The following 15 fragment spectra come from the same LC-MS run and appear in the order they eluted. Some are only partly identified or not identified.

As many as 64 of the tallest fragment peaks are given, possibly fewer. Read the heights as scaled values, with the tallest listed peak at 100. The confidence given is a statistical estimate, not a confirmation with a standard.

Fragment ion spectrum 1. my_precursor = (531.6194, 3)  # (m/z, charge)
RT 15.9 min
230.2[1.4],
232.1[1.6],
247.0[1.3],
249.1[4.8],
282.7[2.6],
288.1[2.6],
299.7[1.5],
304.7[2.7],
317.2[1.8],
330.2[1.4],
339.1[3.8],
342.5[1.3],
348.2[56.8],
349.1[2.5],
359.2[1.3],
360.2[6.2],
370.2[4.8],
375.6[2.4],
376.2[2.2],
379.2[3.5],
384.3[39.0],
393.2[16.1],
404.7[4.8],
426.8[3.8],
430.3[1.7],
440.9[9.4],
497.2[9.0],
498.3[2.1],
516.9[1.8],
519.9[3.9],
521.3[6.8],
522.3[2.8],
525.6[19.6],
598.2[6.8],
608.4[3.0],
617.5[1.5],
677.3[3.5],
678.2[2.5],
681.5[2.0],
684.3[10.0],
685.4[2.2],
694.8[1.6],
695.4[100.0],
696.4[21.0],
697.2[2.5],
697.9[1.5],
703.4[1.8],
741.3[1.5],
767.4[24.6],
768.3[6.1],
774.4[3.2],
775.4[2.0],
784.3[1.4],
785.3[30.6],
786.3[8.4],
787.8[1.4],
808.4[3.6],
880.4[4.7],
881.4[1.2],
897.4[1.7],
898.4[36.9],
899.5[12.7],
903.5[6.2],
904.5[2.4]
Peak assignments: 360.2 -> y3 +QGR; 497.2 -> y4 +H; 249.1 -> y4++; 598.2 -> y5 +T; 695.4 -> y6 +P; 348.2 -> y6++; 808.4 -> y7 +I; 404.7 -> y7++; 393.2 -> b1 +(tmt)-Y; 521.3 -> b2 +Q; 684.3 -> b3 +Y; 785.3 -> b4 +T; 898.4 -> b5 +I; 767.4 -> b4-H2O; 880.4 -> b5-H2O; 440.9 -> b5-H2O++; 525.6 -> p-H2O+++; 522.3 -> b2 13C; 685.4 -> b3 13C; 696.4 -> y6 13C; 786.3 -> b4 13C; 899.5 -> b5 13C
Leading candidate: (tmt)-YQYTIPTHQGR, confident

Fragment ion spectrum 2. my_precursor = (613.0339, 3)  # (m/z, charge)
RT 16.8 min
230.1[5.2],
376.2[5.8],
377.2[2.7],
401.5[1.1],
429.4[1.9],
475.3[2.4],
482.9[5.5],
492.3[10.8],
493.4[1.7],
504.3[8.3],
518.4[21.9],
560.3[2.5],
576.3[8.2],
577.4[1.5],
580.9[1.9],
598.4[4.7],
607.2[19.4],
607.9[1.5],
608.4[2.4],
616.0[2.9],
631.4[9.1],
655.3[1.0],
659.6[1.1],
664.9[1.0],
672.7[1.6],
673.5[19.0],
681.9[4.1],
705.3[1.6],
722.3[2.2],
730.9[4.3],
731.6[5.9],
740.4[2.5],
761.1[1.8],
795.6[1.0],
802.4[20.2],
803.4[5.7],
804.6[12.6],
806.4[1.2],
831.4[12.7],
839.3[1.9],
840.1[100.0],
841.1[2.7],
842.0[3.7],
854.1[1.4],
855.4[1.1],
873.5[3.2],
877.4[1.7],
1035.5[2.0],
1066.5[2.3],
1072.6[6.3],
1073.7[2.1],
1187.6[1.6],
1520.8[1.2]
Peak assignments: 376.2 -> y1 +K(tmt); 475.3 -> y2 +V; 576.3 -> y3 +T; 802.4 -> y5 +PE; 873.5 -> y6 +A; 616.0 -> y7++ +K(tmt); 673.5 -> y8++ +D; 730.9 -> y9++ +D; 492.3 -> b2 +(tmt)-FD; 482.9 -> b4++ +DK(tmt); 1035.5 -> b5 +A; 518.4 -> b5++; 631.4 -> b7++ +PE; 681.9 -> b8++ +T; 731.6 -> b9++ +V; 493.4 -> b2 13C; 577.4 -> y3 13C; 803.4 -> y5 13C
Leading candidate: (tmt)-FDDK(tmt)APETVK(tmt), confident

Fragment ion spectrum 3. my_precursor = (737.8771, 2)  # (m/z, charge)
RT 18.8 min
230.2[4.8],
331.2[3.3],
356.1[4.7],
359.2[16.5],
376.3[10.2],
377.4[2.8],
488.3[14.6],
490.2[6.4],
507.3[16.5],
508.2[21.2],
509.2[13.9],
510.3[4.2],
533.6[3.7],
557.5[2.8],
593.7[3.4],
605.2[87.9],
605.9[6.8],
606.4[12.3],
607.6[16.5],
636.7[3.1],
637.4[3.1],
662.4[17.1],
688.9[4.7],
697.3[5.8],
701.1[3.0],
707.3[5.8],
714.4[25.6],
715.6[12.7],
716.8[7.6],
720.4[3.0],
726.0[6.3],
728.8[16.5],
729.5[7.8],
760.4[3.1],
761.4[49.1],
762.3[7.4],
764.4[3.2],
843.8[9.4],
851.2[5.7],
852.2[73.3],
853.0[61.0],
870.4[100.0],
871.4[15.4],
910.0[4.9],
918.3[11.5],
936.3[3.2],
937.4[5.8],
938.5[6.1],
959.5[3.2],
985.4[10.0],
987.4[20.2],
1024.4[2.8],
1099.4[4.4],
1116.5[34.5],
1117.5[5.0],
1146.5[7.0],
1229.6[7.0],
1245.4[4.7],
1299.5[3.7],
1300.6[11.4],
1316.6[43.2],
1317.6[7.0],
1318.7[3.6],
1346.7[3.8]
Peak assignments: 488.3 -> y4; 714.4 -> y6 +PE; 870.4 -> y8 +GV; 985.4 -> y9 +D; 1116.5 -> y10 +M; 490.2 -> b2 +(tmt)-EM; 605.2 -> b3 +D; 662.4 -> b4 +G; 761.4 -> b5 +V; 987.4 -> b7 +PE; 1229.6 -> b9 +EL; 1300.6 -> b10 +A; 697.3 -> y6-NH3; 331.2 -> a1; 959.5 -> a7; 359.2 -> y3 or b1; 728.8 -> p-H2O++; 762.3 -> b5 13C; 871.4 -> y8 13C; 1117.5 -> y10 13C
Leading candidate: (tmt)-EMDGVPEELAR, confident

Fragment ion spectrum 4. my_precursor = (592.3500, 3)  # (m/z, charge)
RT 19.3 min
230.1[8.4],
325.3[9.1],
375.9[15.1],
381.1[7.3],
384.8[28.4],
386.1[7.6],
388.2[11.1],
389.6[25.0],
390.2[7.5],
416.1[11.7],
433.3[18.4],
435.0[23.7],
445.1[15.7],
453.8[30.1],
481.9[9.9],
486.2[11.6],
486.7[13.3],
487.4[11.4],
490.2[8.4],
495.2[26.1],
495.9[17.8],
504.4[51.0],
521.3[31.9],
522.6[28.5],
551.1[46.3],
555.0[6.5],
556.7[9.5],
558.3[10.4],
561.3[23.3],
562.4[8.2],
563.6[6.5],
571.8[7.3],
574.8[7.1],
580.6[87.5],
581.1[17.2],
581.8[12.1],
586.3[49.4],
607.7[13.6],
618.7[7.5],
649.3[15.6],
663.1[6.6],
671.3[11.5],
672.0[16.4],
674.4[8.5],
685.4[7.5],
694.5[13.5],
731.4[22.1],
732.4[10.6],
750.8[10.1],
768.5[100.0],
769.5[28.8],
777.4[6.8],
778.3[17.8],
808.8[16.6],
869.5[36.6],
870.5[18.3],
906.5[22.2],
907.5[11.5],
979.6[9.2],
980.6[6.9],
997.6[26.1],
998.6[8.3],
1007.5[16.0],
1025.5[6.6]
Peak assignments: 433.3 -> y2 +GK(tmt); 561.3 -> y3 +Q; 674.4 -> y4 +I; 731.4 -> y5 +G; 435.0 -> y6++ +H; 997.6 -> y7 +E; 386.1 -> y9+++ +GT; 777.4 -> b5; 906.5 -> b6 +E; 453.8 -> b6++; 551.1 -> b8++ +HG; 607.7 -> b9++ +I; 671.3 -> b10++ +Q; 1025.5 -> b7-H2O; 586.3 -> p-H2O+++; 562.4 -> y3 13C; 732.4 -> y5 13C; 907.5 -> b6 13C; 998.6 -> y7 13C
Leading candidate: (tmt)-YLLGTEHGIQGK(tmt) picked at isotope +1, confident

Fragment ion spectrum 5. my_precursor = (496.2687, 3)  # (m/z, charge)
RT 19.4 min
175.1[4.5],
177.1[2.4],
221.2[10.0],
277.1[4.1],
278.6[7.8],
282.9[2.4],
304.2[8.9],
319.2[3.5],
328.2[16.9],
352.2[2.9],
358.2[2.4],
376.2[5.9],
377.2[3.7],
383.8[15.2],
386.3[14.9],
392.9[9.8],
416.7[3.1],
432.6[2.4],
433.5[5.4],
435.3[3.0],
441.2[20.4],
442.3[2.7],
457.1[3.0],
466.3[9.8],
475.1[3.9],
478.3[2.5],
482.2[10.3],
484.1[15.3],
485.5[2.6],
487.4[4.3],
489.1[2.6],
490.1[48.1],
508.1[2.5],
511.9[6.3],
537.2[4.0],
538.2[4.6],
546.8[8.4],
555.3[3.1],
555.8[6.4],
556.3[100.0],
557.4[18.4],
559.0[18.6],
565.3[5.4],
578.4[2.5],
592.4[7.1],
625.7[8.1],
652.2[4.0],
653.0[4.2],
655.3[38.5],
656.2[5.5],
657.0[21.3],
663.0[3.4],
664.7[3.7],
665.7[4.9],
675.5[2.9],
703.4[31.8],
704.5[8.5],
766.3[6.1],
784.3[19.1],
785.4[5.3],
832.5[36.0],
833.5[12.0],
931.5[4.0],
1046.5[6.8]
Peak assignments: 175.1 -> y1 +R; 304.2 -> y2 +E; 441.2 -> y3 +H; 221.2 -> y3++; 655.3 -> y5 +VD; 328.2 -> y5++; 784.3 -> y6 +E; 392.9 -> y6++; 386.3 -> b2 +(tmt)-GV; 703.4 -> b5 +LGF; 352.2 -> b5++; 832.5 -> b6 +E; 416.7 -> b6++; 1046.5 -> b8 +VD; 657.0 -> b10++ +HE; 538.2 -> y4-H2O; 383.8 -> y6-H2O++; 358.2 -> a2; 466.3 -> y7++ or b7++; 556.3 -> b4 or y4; 490.1 -> p-H2O+++; 442.3 -> y3 13C; 656.2 -> y5 13C; 704.5 -> b5 13C; 785.4 -> y6 13C; 833.5 -> b6 13C
Leading candidate: (tmt)-GVLGFEVDHER, confident

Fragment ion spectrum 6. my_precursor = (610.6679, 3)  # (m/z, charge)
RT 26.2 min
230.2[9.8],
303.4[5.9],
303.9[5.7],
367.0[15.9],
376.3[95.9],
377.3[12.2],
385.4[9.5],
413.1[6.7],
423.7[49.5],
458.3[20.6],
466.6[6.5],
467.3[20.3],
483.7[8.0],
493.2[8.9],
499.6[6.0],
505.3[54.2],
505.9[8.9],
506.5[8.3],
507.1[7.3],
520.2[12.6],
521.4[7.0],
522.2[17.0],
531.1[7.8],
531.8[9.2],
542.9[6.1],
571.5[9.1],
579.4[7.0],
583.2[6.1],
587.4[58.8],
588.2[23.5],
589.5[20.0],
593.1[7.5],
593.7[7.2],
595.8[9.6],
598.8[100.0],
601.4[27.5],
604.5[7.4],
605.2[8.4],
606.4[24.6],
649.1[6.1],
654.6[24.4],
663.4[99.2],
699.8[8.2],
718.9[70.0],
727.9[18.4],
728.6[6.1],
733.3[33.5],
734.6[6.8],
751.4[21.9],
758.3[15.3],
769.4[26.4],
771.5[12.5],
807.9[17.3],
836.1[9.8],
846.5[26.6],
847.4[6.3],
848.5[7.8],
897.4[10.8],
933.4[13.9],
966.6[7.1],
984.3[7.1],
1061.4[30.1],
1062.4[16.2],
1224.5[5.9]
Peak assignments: 376.3 -> y1 +K(tmt); 505.3 -> y2 +E; 606.4 -> y3 +T; 769.4 -> y4 +Y; 385.4 -> y4++; 897.4 -> y5 +Q; 493.2 -> y6++ +S; 733.3 -> b4; 846.5 -> b5 +L; 423.7 -> b5++; 933.4 -> b6 +S; 467.3 -> b6++; 1061.4 -> b7 +Q; 531.8 -> b7++; 1224.5 -> b8 +Y; 663.4 -> b9++ +T; 727.9 -> b10++ +E; 751.4 -> y4-H2O; 966.6 -> y6-H2O; 483.7 -> y6-H2O++; 458.3 -> b6-H2O++; 654.6 -> b9-H2O++; 718.9 -> b10-H2O++; 377.3 -> y1 13C; 847.4 -> b5 13C; 1062.4 -> b7 13C
Leading candidate: (tmt)-NFNQLSQYTEK(tmt), confident

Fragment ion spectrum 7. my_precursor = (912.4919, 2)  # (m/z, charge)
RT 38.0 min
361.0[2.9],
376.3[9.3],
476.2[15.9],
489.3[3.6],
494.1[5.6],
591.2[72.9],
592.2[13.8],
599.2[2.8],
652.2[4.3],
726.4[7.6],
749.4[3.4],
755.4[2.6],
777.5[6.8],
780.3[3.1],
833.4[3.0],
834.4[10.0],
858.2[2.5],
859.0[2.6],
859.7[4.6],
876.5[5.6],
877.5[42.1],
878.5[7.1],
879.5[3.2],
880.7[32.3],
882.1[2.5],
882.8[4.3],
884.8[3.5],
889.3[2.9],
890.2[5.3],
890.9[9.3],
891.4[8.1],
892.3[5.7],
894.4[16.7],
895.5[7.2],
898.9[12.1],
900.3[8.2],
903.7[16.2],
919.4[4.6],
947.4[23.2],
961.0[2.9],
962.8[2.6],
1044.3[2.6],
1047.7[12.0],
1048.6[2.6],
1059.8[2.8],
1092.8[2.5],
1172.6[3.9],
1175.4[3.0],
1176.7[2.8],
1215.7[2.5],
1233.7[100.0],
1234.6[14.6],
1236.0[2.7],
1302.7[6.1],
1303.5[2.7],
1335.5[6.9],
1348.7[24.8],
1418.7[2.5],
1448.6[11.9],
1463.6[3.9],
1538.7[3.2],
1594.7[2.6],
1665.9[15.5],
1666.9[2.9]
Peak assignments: 376.3 -> y1 +K(tmt); 489.3 -> y2 +I; 780.3 -> y4 +QY; 877.5 -> y5 +P; 1047.7 -> y7 +GL; 1176.7 -> y8 +E; 1233.7 -> y9 +G; 1348.7 -> y10 +N(deam); 1463.6 -> y11 +D; 361.0 -> b1 +(tmt)-M; 476.2 -> b2 +D; 591.2 -> b3 +N(deam); 834.4 -> b6 +GEG; 947.4 -> b7 +L; 1172.6 -> b9 +PQ; 1335.5 -> b10 +Y; 1448.6 -> b11 +I; 1215.7 -> y9-H2O; 749.4 -> a5; 919.4 -> a7; 903.7 -> p-H2O++; 592.2 -> b3 13C; 878.5 -> y5 13C; 1048.6 -> y7 13C; 1234.6 -> y9 13C
Leading candidate: (tmt)-MDN(deam)GEGLPQYIK(tmt), confident

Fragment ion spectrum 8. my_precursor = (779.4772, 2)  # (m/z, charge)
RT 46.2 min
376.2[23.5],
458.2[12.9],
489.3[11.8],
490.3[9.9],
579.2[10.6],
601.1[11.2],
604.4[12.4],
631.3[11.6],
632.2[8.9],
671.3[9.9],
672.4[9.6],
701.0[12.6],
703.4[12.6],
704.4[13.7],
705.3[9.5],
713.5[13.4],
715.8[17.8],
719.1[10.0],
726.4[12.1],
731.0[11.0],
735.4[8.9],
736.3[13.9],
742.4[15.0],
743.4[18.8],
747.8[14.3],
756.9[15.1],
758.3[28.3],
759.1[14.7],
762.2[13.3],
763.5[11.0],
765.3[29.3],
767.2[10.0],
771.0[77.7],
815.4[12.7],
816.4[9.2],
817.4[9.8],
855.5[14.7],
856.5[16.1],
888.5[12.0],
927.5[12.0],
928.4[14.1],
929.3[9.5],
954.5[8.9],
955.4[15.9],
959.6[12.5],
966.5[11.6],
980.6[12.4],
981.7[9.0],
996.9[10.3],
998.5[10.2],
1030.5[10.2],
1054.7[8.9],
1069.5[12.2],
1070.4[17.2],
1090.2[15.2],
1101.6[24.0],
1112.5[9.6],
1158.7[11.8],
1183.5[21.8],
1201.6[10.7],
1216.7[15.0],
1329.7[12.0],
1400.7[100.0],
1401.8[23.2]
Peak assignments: 376.2 -> y1 +K(tmt); 703.4 -> y5; 458.2 -> b2 +(tmt)-LD; 671.3 -> b5 +AAA; 742.4 -> b6 +A; 855.5 -> b7 +L
Leading candidate: (tmt)-LDAAAALAAANK(tmt), fairly confident

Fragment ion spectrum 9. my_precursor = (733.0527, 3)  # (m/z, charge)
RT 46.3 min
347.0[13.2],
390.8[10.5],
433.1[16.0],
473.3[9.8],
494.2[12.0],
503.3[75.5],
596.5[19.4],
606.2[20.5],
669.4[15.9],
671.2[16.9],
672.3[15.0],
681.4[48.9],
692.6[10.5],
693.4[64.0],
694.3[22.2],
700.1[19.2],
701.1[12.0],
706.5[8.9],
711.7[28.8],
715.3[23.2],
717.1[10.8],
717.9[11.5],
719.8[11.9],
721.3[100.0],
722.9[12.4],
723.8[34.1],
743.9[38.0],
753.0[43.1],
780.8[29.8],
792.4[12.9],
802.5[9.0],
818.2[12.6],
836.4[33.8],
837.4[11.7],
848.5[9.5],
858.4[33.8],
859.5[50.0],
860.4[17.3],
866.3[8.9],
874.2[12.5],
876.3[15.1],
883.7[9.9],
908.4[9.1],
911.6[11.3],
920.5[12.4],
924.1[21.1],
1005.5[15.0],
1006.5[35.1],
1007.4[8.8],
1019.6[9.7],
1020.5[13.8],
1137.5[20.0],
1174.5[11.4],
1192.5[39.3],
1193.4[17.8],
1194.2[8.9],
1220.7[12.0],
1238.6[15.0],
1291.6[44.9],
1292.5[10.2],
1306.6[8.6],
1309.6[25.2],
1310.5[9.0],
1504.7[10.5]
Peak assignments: 433.1 -> y2 +GK(tmt); 596.5 -> y3 +Y; 693.4 -> y4 +P; 390.8 -> y5++ +S; 908.4 -> y6 +Q; 1005.5 -> y7 +P; 503.3 -> y7++; 681.4 -> y11++; 473.3 -> b4; 836.4 -> b7 +ESF; 1192.5 -> b11; 1504.7 -> b14 +PQS; 753.0 -> b14++; 911.6 -> b17++ +PYG; 1174.5 -> b11-H2O; 743.9 -> b14-H2O++; 792.4 -> b15-H2O++; 694.3 -> y4 13C; 837.4 -> b7 13C; 1193.4 -> b11 13C
Leading candidate: IPYVESFPTGTPQSPYGK(tmt), fairly confident

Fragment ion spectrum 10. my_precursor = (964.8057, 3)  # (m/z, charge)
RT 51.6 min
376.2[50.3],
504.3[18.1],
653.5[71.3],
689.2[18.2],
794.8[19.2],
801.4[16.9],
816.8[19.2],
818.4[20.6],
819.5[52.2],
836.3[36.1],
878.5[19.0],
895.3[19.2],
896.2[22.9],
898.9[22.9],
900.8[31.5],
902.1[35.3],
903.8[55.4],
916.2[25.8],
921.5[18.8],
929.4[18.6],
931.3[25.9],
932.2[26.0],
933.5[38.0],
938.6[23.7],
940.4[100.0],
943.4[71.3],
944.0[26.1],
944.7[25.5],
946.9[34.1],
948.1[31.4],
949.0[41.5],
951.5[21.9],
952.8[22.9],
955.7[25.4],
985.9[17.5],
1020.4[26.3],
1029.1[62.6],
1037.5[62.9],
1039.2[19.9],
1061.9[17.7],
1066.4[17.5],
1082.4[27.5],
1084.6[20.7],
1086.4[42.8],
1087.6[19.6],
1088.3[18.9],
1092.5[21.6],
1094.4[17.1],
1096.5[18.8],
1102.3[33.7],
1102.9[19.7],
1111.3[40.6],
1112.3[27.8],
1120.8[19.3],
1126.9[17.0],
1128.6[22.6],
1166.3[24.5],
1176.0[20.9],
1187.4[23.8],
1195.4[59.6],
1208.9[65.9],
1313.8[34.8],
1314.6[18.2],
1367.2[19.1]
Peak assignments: 376.2 -> y1 +K(tmt); 504.3 -> y2 +Q; 689.2 -> y4 +NA; 836.3 -> y5 +F; 1092.5 -> y7 +QQ; 653.5 -> y9++ +NV; 903.8 -> y14++; 1037.5 -> y17++ +PGI; 1094.4 -> y18++ +N; 1187.4 -> y20++ +AD; 916.2 -> b8; 1086.4 -> b10 +GI; 794.8 -> b15++; 900.8 -> b17++ +NV; 1029.1 -> b19++ +QQ; 1102.3 -> b20++ +F; 1195.4 -> b22++ +NA; 818.4 -> y5-H2O; 951.5 -> y15-H2O++; 801.4 -> b7-H2O; 1087.6 -> b10 13C
Leading candidate: EEFLADNPGIDAEDANVQQFNAQK(tmt), fairly confident

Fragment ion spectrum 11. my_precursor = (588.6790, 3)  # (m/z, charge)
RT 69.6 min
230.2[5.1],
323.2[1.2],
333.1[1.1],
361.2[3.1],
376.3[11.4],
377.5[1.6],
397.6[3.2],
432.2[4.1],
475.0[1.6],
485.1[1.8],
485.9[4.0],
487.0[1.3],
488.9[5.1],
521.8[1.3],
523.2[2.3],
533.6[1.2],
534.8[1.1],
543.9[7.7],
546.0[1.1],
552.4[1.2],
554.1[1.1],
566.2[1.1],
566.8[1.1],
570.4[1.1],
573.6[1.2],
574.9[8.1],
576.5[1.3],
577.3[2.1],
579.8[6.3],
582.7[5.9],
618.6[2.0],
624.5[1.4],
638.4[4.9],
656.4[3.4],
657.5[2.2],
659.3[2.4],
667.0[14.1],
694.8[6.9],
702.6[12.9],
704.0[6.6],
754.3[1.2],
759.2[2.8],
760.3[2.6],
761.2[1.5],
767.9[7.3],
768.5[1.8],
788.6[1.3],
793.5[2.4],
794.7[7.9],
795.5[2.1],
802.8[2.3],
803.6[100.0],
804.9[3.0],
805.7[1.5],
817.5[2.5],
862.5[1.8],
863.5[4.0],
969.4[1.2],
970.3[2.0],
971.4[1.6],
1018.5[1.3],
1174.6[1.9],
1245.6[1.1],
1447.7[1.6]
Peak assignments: 376.3 -> y1 +K(tmt); 667.0 -> y10++; 702.6 -> y11++ +A; 361.2 -> b1 +(tmt)-M; 432.2 -> b2 +A; 638.4 -> b10++; 694.8 -> b11++ +L; 793.5 -> y5-NH3; 579.8 -> b9-H2O++; 582.7 -> p-H2O+++
Leading candidate: (tmt)-MAPPQISAEVLK(tmt) with a sodium ion in place of a proton (+21.982 Da) (unlocalised), fairly confident

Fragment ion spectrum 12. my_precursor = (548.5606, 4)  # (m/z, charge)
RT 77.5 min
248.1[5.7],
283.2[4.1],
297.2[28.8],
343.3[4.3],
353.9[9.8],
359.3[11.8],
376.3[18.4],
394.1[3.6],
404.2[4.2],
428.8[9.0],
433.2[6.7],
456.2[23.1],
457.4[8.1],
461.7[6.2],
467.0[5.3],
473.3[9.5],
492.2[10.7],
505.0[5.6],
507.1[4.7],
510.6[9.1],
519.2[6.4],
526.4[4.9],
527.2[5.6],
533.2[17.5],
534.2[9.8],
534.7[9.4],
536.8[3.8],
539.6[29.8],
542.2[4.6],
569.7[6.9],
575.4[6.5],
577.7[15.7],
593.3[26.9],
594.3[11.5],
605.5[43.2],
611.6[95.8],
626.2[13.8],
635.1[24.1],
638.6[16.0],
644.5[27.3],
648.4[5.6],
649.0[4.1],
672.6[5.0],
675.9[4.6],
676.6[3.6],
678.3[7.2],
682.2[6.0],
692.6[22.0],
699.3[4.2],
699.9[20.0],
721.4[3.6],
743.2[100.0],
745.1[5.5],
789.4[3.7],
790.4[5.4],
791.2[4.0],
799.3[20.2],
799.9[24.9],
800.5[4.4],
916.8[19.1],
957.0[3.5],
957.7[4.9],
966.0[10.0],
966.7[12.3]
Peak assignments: 376.3 -> y1 +K(tmt); 577.7 -> y8++; 635.1 -> y9++ +D; 692.6 -> y10++ +D; 743.2 -> y11++ +T; 799.9 -> y12++ +L; 343.3 -> b1 +(tmt)-I; 456.2 -> b2 +I; 593.3 -> b3 +H; 297.2 -> b3++; 353.9 -> b4++ +L; 519.2 -> b7++ +TDD; 575.4 -> b3-H2O; 789.4 -> b5-H2O; 457.4 -> b2 13C; 594.3 -> b3 13C
Leading candidate: (tmt)-IIHLTDDSFDTDVLK(tmt) picked at isotope +1, confident

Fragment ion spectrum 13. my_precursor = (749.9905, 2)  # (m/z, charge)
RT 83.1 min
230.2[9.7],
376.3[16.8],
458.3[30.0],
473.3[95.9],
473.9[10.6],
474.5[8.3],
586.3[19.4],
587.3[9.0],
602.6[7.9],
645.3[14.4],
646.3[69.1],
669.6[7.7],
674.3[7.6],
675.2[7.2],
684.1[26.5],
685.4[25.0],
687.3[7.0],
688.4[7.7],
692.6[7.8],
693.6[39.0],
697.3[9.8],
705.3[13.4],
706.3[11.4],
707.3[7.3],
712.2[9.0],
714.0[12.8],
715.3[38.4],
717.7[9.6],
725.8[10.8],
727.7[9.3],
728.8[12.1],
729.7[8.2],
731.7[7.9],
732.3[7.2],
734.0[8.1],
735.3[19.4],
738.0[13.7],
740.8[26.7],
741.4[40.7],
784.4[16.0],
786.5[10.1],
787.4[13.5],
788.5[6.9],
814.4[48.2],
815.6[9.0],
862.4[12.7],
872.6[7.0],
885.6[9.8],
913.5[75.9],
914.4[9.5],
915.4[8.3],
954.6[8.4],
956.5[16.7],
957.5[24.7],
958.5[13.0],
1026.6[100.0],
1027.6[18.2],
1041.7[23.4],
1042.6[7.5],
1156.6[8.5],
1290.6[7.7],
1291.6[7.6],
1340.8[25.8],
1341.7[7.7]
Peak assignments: 376.3 -> y1 +K(tmt); 473.3 -> y2 +P; 586.3 -> y3 +I; 685.4 -> y4 +V; 784.4 -> y5 +V; 954.6 -> y7 +GL; 1041.7 -> y8 +S; 1156.6 -> y9 +D; 458.3 -> b2 +(tmt)-LD; 715.3 -> b5 +SGL; 814.4 -> b6 +V; 913.5 -> b7 +V; 1026.6 -> b8 +I; 697.3 -> b5-H2O; 687.3 -> a5; 786.5 -> a6; 741.4 -> p-H2O++; 587.3 -> y3 13C; 815.6 -> b6 13C; 914.4 -> b7 13C; 1027.6 -> b8 13C; 1042.6 -> y8 13C
Leading candidate: (tmt)-LDSGLVVIPK(tmt), confident

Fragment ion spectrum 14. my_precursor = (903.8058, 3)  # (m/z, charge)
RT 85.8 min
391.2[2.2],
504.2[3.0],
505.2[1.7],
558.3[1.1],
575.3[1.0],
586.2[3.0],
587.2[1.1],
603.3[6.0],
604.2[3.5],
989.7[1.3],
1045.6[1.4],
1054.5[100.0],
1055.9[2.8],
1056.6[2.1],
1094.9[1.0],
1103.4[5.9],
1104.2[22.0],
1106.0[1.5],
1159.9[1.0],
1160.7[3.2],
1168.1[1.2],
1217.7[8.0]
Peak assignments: 1054.5 -> y17++; 391.2 -> b3 +LYN; 504.2 -> b4 +I; 603.3 -> b5 +V; 586.2 -> b5-NH3; 587.2 -> b5-NH3 13C
Leading candidate: LYNIVPYGIDATGHIDYADLEK(tmt), tentative

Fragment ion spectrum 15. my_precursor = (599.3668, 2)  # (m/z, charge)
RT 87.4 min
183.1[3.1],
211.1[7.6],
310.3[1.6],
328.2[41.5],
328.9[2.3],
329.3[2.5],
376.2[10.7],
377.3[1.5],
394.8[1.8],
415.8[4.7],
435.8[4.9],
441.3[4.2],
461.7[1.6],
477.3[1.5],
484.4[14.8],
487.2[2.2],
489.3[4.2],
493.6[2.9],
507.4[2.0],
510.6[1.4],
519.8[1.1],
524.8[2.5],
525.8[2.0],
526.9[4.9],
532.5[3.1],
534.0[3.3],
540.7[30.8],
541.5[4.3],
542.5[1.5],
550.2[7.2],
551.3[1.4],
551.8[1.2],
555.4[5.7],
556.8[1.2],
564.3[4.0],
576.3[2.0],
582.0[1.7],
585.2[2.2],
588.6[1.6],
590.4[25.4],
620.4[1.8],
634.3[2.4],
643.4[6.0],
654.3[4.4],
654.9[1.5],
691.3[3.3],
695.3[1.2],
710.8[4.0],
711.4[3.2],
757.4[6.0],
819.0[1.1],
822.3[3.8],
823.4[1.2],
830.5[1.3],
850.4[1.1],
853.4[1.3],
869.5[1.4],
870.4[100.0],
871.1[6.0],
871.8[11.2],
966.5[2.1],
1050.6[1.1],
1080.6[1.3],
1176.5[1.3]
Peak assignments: 328.2 -> y3 +PLV; 441.3 -> y4 +L; 555.4 -> y5 +N; 654.3 -> y6 +V; 643.4 -> b3 +(tmt)-QWV; 757.4 -> b4 +N; 870.4 -> b5 +L; 1080.6 -> b7 +PL; 590.4 -> p-H2O++
Leading candidate: (tmt)-QWVNLPLV, confident

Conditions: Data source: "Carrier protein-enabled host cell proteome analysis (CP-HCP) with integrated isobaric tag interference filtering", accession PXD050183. Taxonomy: Escherichia coli. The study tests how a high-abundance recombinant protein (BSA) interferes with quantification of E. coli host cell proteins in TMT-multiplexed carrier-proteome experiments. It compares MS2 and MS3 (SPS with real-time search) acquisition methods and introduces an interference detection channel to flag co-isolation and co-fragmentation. DH5-alpha E. coli grown in LB, lysed, trypsin-digested, TMT-labelled and multiplexed with varying carrier proteome and BSA; analysed on Orbitrap Fusion by data-dependent MS2 or SPS-MS3 with real-time search. Sample details: strain: DH5-alpha; material: cell lysate digest; medium: LB broth. The digesting enzyme was trypsin. Which instrument and fragmentation? Orbitrap Fusion and CID. Low-resolution MS/MS; allow 0.5 m/z on fragment masses.